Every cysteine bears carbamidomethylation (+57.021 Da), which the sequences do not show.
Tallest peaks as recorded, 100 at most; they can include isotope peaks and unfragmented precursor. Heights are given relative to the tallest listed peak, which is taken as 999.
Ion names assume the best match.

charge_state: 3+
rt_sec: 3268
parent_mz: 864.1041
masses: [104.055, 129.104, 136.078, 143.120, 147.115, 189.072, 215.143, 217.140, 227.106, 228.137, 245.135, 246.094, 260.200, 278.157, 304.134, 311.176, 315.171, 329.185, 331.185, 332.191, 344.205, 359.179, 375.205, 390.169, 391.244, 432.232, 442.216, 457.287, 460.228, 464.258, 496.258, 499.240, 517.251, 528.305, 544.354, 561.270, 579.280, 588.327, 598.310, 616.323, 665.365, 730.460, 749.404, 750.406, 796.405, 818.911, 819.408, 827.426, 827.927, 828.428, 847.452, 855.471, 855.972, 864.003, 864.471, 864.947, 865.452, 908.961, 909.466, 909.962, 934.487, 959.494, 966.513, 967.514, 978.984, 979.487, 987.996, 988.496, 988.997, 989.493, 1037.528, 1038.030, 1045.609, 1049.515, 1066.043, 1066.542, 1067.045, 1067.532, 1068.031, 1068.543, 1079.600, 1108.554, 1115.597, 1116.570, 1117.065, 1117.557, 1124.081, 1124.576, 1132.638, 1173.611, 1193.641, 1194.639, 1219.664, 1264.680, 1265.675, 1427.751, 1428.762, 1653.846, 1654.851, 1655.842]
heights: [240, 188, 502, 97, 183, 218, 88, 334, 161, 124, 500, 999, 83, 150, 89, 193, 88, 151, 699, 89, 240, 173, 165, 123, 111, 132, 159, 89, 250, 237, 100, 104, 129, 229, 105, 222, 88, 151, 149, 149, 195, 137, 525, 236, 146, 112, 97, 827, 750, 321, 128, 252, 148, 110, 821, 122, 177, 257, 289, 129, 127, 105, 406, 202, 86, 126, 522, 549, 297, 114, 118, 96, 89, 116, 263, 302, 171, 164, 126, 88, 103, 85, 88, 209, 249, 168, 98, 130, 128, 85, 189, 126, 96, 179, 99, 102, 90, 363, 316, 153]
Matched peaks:
| m/z | ion |
|---|---|
| 147.115 | y1 +K |
| 278.157 | y2 +M |
| 391.244 | y3 +L |
| 528.305 | y4 +H |
| 665.365 | y5 +H |
| 796.405 | y6 +M |
| 966.513 | y8 +GL |
| 1079.600 | y9 +L |
| 1193.641 | y10 +N |
| 1264.680 | y11 +A |
| 1427.751 | y12 +Y |
| 1653.846 | y14 +PE |
| 827.426 | y14++ |
| 908.961 | y15++ +Y |
| 959.494 | y16++ +T |
| 987.996 | y17++ +G |
| 1037.528 | y18++ +V |
| 1066.043 | y19++ +G |
| 1116.570 | y20++ +T |
| 189.072 | b2 +MG |
| 246.094 | b3 +G |
| 359.179 | b4 +L |
| 460.228 | b5 +T |
| 517.251 | b6 +G |
| 616.323 | b7 +V |
| 129.104 | y1-H2O |
| 818.911 | y14-NH3++ |
| 978.984 | y17-H2O++ |
| 979.487 | y17-NH3++ |
| 442.216 | b5-H2O |
| 499.240 | b6-H2O |
| 598.310 | b7-H2O |
| 331.185 | a4 |
| 432.232 | a5 |
| 588.327 | a7 |
| 215.143 | internal LT |
| 217.140 | internal LM-CO |
| 227.106 | internal PE |
| 228.137 | internal NL |
| 245.135 | internal LM |
| 315.171 | internal TGVG |
| 329.185 | internal GGLT |
| 390.169 | internal YPE |
| 104.055 | imm M |
| 136.078 | imm Y |
| 332.191 | a4 isotope |
| 819.408 | y14-NH3++ isotope |
| 827.927 | y14++ isotope |
| 828.428 | y14++ 2nd isotope |
| 909.466 | y15++ isotope |
| 909.962 | y15++ 2nd isotope |
| 967.514 | y8 isotope |
| 988.496 | y17++ isotope |
| 988.997 | y17++ 2nd isotope |
| 989.493 | y17++ 3rd isotope |
| 1038.030 | y18++ isotope |
| 1066.542 | y19++ isotope |
| 1067.045 | y19++ 2nd isotope |
| 1117.065 | y20++ isotope |
| 1194.639 | y10 isotope |
| 1265.675 | y11 isotope |
| 1428.762 | y12 isotope |
| 1654.851 | y14 isotope |
| 1655.842 | y14 2nd isotope |
Potential peptides:
#1 MGGLTGVGTYPEYANLGLMHHLMK (0.99)
Modified residues: none; Molecular formula: C115H180N30O32S3; Monoisotopic mass: 2589.2542 Da

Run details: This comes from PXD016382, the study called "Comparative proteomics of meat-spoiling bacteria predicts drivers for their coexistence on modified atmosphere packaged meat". The sample: material: bacterial cells; medium: meat simulation medium; time: exponential growth phase. Proteolysis: trypsin. Peptides were fragmented with HCD and the spectra were recorded on Q Exactive HF-X.